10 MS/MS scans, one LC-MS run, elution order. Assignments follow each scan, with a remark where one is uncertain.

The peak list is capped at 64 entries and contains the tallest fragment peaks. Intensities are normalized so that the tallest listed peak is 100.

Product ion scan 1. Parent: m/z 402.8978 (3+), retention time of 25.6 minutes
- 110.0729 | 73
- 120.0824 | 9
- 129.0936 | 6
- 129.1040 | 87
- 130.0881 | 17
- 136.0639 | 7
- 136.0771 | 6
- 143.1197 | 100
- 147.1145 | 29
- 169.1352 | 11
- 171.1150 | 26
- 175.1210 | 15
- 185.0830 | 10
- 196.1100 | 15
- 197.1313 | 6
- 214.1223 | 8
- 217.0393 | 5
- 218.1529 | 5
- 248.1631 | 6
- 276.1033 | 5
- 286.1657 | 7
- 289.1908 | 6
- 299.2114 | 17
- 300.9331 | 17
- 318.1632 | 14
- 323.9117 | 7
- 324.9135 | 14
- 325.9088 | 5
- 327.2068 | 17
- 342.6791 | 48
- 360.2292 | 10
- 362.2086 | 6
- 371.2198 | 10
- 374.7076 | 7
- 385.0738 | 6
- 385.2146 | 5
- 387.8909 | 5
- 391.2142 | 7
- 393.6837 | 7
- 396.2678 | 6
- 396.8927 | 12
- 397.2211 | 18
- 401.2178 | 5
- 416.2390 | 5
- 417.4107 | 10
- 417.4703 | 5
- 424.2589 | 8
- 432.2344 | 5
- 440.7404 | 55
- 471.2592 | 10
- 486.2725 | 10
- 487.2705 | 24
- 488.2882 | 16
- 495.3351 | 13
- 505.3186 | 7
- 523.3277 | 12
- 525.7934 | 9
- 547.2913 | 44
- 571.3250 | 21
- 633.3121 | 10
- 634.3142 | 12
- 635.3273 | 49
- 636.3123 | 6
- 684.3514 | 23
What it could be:
- (fo)-KGLPVHGQNTK, moderate
- K(fo)GLPVHGQNTK, very low
The site of the modification is ambiguous.
Peak identities (top candidate): 147.1145 y1 +K, 248.1631 y2 +T, 362.2086 y3 +N, 547.2913 y5 +GQ, 684.3514 y6 +H, 342.6791 y6^2, 440.7404 y8^2 +PV, 525.7934 y10^2 +GL, 214.1223 b2 +(fo)-KG, 327.2068 b3 +L, 424.2589 b4 +P, 523.3277 b5 +V, 130.0881 y1-17, 196.1100 b2-18, 505.3186 b5-18, 471.2592 b9-18^2, 129.1040 a1, 299.2114 a3, 396.2678 a4, 495.3351 a5, 396.8927 precursor-18^3, 397.2211 precursor-17^3, 143.1197 int. GL-28, 169.1352 int. PV-28, 171.1150 int. GL, 197.1313 int. PV, 391.2142 int. PVHG, 110.0729 imm(H)

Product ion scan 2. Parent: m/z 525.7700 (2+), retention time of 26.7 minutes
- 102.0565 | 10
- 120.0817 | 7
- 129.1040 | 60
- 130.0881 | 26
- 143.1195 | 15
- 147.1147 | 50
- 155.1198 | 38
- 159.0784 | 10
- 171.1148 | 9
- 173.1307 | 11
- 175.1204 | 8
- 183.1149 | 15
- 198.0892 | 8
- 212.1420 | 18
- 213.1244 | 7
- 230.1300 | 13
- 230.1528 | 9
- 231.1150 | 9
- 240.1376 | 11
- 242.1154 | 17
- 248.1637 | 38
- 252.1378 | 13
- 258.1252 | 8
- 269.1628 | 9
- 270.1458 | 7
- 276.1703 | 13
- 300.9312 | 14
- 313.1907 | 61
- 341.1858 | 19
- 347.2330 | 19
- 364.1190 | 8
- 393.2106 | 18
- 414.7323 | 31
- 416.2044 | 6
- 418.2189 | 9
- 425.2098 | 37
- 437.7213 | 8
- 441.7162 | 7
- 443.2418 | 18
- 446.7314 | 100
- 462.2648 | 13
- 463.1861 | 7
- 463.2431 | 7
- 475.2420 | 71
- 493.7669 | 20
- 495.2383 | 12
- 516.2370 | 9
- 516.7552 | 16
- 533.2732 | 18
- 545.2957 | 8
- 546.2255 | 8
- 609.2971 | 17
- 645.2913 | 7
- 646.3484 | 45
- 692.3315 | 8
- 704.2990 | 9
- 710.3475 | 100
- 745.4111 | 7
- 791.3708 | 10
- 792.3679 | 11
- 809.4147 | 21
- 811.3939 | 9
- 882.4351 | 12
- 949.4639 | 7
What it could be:
- TGT(-h2o)VTM(ox)DVTK, high
Peak identities: 147.1147 y1 +K, 248.1637 y2 +T, 347.2330 y3 +V, 462.2648 y4 +D, 609.2971 y5 +M(ox), 710.3475 y6 +T, 809.4147 y7 +V, 446.7314 y8^2 +T(-h2o), 475.2420 y9^2 +G, 159.0784 b2 +TG, 242.1154 b3 +T(-h2o), 341.1858 b4 +V, 704.2990 b7 +TM(ox)D, 129.1040 y1-18, 130.0881 y1-17, 230.1528 y2-18, 545.2957 y5-64, 646.3484 y6-64, 692.3315 y6-18, 414.7323 y8-64^2, 437.7213 y8-18^2, 443.2418 y9-64^2, 313.1907 a4, 493.7669 precursor-64^2, 155.1198 int. T(-h2o)V-28, 183.1149 int. T(-h2o)V, 240.1376 int. GT(-h2o)V, 364.1190 int. TM(ox)D

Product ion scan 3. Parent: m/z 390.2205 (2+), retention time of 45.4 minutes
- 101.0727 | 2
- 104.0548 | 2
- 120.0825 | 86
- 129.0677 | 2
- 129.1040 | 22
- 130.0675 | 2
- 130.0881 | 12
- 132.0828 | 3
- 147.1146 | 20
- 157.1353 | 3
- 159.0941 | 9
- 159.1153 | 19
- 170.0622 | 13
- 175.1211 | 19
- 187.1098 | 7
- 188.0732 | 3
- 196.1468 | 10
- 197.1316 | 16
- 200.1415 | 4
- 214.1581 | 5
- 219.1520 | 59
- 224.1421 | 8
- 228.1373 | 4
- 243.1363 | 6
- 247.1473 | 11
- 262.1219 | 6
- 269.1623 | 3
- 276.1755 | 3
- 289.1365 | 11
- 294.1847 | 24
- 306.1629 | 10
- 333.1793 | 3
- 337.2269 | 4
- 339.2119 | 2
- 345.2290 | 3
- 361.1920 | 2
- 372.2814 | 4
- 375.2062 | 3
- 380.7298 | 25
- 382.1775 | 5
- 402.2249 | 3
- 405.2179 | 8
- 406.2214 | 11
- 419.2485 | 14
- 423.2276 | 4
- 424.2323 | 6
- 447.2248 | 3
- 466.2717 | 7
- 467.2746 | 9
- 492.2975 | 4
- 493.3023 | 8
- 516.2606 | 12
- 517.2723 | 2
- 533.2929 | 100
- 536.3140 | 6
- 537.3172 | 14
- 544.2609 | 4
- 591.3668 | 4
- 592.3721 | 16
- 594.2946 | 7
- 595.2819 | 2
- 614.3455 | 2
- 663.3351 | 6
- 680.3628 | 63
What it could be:
- IAGM(ox)KDK with an M+1 precursor, very low
- VSIEGFK, very low
Different peptides fit this precursor.
Peak identities (top candidate): 147.1146 y1 +K, 594.2946 y5, 517.2723 b5, 129.1040 y1-18, 130.0881 y1-17, 289.1365 y5-17^2, 224.1421 b3-18, 157.1353 a2, 214.1581 a3, 104.0548 imm(M)

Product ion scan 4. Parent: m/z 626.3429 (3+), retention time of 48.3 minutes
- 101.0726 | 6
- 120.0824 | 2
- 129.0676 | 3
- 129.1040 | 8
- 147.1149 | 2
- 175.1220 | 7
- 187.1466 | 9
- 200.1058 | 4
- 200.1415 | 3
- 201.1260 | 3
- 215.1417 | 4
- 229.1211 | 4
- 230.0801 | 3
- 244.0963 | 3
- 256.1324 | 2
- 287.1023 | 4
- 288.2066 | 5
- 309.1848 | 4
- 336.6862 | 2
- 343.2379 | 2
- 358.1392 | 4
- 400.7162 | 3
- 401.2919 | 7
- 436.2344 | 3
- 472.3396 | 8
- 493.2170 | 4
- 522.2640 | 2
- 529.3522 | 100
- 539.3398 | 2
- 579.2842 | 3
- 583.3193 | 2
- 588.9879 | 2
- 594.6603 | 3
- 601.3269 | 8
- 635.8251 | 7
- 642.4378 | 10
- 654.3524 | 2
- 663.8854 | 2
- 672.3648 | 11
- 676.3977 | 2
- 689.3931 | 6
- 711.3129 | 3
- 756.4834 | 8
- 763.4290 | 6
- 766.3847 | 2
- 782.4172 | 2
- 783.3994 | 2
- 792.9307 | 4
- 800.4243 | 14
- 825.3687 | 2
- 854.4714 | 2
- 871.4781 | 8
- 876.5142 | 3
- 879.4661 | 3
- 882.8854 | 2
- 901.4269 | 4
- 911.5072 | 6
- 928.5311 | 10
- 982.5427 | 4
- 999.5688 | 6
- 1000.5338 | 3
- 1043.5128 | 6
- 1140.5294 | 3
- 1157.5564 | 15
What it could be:
- NYSTHAAGVVLSSESLIK with an M+1 precursor, moderate
Peak identities: 147.1149 y1 +K, 187.1466 y3^2 +LI, 676.3977 y6 +SES, 763.4290 y7 +S, 876.5142 y8 +L, 901.4269 b9, 129.1040 y1-18

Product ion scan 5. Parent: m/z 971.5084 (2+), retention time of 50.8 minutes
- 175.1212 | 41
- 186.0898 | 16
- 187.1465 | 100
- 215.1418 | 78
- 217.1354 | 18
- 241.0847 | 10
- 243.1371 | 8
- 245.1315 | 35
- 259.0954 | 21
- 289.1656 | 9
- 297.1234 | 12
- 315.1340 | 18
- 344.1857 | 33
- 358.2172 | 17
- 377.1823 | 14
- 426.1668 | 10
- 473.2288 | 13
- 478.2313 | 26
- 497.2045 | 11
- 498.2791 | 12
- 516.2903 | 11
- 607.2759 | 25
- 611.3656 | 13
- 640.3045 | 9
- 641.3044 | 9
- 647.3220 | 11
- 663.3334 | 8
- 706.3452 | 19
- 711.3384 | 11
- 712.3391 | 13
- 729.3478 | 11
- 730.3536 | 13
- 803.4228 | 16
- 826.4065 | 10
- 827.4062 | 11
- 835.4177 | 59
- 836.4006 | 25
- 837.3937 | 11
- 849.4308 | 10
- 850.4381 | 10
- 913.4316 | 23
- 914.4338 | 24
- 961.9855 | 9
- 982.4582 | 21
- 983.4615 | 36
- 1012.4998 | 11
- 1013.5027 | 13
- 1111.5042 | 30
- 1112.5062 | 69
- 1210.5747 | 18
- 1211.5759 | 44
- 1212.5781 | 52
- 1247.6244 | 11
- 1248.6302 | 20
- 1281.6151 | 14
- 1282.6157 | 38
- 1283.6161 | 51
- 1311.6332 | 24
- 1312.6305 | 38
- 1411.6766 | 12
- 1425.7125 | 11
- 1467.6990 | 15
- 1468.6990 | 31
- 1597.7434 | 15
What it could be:
- LGTPFIGN(deam)QVSYNM(ox)LNR with an M+1 precursor, moderate
- LGTPFIGNQ(deam)VSYNM(ox)LNR with an M+1 precursor, very low
- LGTPFIGNQVSYNM(ox)LNR with an M+2 precursor, very low
A deamidated peptide is hard to tell from a heavier isotope of the unmodified one.
Peak identities (top candidate): 175.1212 y1 +R, 289.1656 y2 +N, 663.3334 y5 +NM(ox)L, 913.4316 y7 +SY, 1012.4998 y8 +V, 835.4177 y14^2, 516.2903 b5, 849.4308 y7-64, 826.4065 y14-18^2, 498.2791 b5-18, 611.3656 b6-18, 961.9855 precursor-18^2, 850.4381 y7-64 13C, 914.4338 y7 13C, 1013.5027 y8 13C

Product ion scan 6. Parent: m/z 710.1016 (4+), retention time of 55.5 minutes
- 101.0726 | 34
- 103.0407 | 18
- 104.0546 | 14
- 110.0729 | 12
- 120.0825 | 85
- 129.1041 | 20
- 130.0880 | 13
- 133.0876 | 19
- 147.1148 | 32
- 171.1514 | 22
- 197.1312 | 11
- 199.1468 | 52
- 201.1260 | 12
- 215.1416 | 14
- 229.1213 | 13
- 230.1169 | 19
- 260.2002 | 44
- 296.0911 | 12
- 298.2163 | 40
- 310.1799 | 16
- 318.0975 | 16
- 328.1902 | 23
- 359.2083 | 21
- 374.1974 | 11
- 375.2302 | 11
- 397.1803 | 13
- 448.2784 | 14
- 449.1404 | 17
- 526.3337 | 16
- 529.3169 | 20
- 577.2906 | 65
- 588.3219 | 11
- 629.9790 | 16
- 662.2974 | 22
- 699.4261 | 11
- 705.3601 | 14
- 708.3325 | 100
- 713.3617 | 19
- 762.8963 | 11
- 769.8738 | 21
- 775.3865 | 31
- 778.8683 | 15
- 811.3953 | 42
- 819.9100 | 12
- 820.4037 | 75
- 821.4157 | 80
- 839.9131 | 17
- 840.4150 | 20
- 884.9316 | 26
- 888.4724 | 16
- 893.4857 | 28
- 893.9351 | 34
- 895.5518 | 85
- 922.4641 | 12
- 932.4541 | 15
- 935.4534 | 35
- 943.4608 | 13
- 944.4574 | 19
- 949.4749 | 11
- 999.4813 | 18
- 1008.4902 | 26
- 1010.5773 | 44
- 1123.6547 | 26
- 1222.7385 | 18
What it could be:
- QDRDFILGPTHEETFTQLMSDDIK with an M+1 precursor, very high
Peak identities: 147.1148 y1 +K, 260.2002 y2 +I, 375.2302 y3 +D, 577.2906 y5 +SD, 708.3325 y6 +M, 821.4157 y7 +L, 949.4749 y8 +Q, 778.8683 y13^2, 662.2974 b5, 775.3865 b6 +I, 888.4724 b7 +L, 705.3601 b12^2, 769.8738 b13^2 +E, 820.4037 b14^2 +T, 893.9351 b15^2 +F, 944.4574 b16^2 +T, 629.9790 b16^3, 1008.4902 b17^2 +Q, 129.1041 y1-18, 130.0880 y1-17, 932.4541 y8-17, 811.3953 b14-18^2, 884.9316 b15-18^2, 935.4534 b16-18^2, 999.4813 b17-18^2, 101.0726 a1, 201.1260 int. DI-28, 229.1213 int. DI, 230.1169 int. TQ, 318.0975 int. SDD, 449.1404 int. MSDD, 104.0546 imm(M), 110.0729 imm(H), 120.0825 imm(F)

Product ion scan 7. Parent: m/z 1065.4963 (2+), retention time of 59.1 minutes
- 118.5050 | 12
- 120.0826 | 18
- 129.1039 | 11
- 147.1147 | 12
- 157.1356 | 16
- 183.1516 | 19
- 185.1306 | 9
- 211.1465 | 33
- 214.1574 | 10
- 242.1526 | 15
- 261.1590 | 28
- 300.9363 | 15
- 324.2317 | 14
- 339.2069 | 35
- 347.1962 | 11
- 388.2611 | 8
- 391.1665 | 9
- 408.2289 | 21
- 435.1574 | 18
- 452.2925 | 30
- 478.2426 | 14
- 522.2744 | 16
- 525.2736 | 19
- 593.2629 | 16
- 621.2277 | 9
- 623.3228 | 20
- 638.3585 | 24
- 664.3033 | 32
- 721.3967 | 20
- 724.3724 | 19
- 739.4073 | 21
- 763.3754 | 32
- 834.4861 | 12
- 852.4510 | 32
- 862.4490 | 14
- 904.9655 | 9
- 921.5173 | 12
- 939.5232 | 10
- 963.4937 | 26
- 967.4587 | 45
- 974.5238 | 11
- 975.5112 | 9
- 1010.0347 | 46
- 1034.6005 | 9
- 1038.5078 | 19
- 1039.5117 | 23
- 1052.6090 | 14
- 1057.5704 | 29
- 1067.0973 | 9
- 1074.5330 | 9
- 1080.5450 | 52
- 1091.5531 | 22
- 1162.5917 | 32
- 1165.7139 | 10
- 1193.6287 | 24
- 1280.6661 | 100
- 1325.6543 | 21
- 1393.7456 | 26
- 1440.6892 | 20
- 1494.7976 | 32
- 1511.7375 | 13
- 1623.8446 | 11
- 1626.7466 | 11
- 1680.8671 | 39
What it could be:
- ALN(deam)GFDADYAQTVVADMAEK, high
Peak identities: 147.1147 y1 +K, 347.1962 y3 +AE, 478.2426 y4 +M, 593.2629 y5 +D, 664.3033 y6 +A, 763.3754 y7 +V, 862.4490 y8 +V, 963.4937 y9 +T, 1091.5531 y10 +Q, 1162.5917 y11 +A, 1325.6543 y12 +Y, 1440.6892 y13 +D, 1511.7375 y14 +A, 1626.7466 y15 +D, 185.1306 b2 +AL, 129.1039 y1-18, 1074.5330 y10-17, 157.1356 a2, 391.1665 int. GFDA, 435.1574 int. N(deam)GFD, 120.0826 imm(F)

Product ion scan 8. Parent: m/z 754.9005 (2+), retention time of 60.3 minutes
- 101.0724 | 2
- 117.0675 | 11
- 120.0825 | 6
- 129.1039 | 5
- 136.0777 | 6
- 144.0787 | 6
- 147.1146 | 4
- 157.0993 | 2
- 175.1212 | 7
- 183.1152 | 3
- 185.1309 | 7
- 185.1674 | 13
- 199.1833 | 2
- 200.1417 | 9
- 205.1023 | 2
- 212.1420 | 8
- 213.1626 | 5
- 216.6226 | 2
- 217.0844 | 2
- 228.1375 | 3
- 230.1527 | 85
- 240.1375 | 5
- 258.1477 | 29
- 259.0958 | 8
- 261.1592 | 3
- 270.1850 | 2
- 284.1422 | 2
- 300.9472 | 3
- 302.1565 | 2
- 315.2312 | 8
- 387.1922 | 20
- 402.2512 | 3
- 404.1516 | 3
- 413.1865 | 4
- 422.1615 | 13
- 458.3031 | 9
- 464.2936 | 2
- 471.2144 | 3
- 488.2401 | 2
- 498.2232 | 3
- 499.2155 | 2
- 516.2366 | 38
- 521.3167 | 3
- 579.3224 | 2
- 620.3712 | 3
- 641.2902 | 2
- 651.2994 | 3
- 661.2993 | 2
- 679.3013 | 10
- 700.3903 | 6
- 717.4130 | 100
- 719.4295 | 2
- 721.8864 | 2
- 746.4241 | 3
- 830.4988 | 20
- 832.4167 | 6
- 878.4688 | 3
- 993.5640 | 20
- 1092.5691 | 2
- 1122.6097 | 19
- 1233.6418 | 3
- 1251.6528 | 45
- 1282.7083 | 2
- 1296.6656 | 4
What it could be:
- (cam)-SIEEYIPFANLR, moderate
Peak identities: 175.1212 y1 +R, 402.2512 y3 +NL, 717.4130 y6 +PFA, 830.4988 y7 +I, 993.5640 y8 +Y, 1122.6097 y9 +E, 1251.6528 y10 +E, 258.1477 b2 +(cam)-SI, 387.1922 b3 +E, 516.2366 b4 +E, 679.3013 b5 +Y, 700.3903 y6-17, 1233.6418 y10-18, 240.1375 b2-18, 498.2232 b4-18, 117.0675 a1, 230.1527 a2, 488.2401 a4, 200.1417 int. NL-28, 228.1375 int. NL, 259.0958 int. EE, 404.1516 int. EEY-18, 422.1615 int. EEY, 120.0825 imm(F), 136.0777 imm(Y)

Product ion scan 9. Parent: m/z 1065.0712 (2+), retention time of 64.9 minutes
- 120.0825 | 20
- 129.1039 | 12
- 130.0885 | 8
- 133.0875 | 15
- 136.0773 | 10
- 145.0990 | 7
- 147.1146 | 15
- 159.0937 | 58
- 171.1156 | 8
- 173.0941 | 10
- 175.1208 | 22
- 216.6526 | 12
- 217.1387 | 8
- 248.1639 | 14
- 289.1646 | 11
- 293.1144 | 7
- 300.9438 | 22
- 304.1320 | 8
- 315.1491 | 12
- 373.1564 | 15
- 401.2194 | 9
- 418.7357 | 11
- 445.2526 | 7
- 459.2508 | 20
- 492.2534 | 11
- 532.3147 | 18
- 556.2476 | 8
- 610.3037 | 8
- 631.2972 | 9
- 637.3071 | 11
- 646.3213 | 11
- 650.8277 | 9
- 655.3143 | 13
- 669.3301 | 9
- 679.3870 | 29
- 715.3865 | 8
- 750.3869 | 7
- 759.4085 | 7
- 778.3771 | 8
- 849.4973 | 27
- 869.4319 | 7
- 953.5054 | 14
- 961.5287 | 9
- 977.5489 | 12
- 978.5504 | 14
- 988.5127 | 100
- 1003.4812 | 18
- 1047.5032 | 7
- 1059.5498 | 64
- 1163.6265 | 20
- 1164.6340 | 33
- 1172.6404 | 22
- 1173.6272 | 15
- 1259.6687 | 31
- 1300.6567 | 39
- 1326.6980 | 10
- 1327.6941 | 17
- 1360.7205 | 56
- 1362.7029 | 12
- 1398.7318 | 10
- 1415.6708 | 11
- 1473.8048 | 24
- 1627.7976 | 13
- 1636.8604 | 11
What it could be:
- VASSFYITSLAPLFGDFHR with an M+1 precursor, high
Peak identities: 175.1208 y1 +R, 459.2508 y3 +FH, 631.2972 y5 +GD, 778.3771 y6 +F, 988.5127 y8 +PL, 1059.5498 y9 +A, 1172.6404 y10 +L, 1259.6687 y11 +S, 1360.7205 y12 +T, 1473.8048 y13 +I, 1636.8604 y14 +Y, 171.1156 b2 +VA, 492.2534 b5 +SSF, 655.3143 b6 +Y, 869.4319 b8 +IT, 637.3071 b6-18, 750.3869 b7-18, 120.0825 imm(F), 136.0773 imm(Y)

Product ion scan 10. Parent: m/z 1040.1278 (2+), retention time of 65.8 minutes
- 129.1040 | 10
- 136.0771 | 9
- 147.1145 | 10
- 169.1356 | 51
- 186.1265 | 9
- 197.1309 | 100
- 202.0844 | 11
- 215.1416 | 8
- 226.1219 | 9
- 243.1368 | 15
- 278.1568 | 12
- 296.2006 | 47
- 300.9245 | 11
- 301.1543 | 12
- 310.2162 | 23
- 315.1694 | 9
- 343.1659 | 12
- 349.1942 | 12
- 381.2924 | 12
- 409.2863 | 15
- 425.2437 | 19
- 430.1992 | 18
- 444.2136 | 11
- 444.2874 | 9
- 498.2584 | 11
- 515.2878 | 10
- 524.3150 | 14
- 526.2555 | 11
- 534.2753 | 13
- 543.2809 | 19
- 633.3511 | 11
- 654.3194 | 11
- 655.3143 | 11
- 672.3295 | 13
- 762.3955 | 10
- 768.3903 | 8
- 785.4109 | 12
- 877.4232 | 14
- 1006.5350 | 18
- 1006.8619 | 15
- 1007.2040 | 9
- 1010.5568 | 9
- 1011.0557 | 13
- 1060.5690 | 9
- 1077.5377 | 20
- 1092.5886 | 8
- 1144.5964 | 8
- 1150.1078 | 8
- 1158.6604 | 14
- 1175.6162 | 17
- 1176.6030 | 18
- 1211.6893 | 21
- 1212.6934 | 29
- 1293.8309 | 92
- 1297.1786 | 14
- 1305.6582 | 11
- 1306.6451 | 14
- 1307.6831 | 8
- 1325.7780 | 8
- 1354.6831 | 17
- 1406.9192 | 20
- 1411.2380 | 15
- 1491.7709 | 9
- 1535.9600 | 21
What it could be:
- LESNVELPINVTIIVSPLK with an M+1 precursor, high
Peak identities: 147.1145 y1 +K, 444.2874 y4 +SPL, 1293.8309 y12, 1406.9192 y13 +L, 1535.9600 y14 +E, 243.1368 b2 +LE, 444.2136 b4 +SN, 543.2809 b5 +V, 672.3295 b6 +E, 785.4109 b7 +L, 129.1040 y1-18, 526.2555 b5-17, 654.3194 b6-18, 768.3903 b7-17, 215.1416 a2, 515.2878 a5, 301.1543 int. SNV, 315.1694 int. NVT, 343.1659 int. NVE, 430.1992 int. ESNV

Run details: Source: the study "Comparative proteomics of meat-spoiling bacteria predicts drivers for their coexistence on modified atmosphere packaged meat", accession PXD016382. Sample details: material: bacterial cells; medium: meat simulation medium; time: exponential growth phase. Digested with trypsin. Instrument: Q Exactive HF-X, HCD.